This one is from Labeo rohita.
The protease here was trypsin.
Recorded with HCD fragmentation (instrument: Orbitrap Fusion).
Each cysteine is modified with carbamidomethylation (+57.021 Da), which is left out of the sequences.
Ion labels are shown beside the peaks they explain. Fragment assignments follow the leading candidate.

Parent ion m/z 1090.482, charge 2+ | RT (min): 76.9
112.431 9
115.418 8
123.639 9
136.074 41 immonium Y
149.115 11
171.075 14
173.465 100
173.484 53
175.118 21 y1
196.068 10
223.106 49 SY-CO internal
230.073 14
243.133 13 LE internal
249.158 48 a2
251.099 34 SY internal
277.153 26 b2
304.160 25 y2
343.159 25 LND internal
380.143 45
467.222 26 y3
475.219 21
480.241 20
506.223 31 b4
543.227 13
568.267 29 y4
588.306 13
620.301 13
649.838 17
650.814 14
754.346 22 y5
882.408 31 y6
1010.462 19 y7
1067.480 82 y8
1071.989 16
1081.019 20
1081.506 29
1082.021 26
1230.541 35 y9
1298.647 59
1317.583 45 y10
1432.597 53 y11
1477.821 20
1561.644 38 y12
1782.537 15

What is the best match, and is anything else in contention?
YLNDLEDSYGQQWTYER (0.99)

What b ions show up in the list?
b2 and b4.

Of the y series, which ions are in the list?
y1, y2, y3, y4, y5, y6, y7, y8, y9, y10, y11 and y12.